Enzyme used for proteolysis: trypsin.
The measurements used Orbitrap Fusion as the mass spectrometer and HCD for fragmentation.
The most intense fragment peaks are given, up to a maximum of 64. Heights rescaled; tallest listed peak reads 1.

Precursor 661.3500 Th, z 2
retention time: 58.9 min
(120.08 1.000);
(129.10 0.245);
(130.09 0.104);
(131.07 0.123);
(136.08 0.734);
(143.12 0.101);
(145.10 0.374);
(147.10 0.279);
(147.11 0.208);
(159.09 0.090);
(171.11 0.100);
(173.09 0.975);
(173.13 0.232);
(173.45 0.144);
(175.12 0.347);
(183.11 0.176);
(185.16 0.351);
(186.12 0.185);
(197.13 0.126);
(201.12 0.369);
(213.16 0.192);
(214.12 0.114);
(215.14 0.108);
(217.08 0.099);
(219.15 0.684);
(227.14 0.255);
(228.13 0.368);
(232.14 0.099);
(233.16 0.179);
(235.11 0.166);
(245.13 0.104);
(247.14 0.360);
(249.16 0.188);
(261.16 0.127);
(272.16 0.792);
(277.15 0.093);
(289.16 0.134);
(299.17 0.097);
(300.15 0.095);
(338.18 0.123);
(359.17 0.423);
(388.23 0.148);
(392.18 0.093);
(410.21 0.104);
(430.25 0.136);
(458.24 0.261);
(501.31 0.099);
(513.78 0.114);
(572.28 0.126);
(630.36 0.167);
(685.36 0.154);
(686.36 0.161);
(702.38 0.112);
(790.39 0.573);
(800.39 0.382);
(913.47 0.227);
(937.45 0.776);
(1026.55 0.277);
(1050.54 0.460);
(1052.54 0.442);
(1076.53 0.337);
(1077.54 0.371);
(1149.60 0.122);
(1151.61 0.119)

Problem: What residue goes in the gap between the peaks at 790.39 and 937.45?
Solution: That is a gap of 147.06, so it matches phenylalanine (F) (residue mass 147.07).

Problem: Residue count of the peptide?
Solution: Residues: 11.

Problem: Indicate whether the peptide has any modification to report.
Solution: Yes. What should be reported: carbamidomethylation on C6.

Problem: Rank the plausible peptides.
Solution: TAVLFC[Carbamidomethyl]EIVNR
Estimated confidence: near certain, 99%
Other candidates: none found

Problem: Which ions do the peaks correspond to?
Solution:
imm F	120.08
b2	173.09
b3	272.16
y7	937.45
y6	790.39
y8	1050.54
a2	145.10
y1	175.12
y5	630.36
y3	388.23
y2	289.16
y9	1149.60
y4	501.31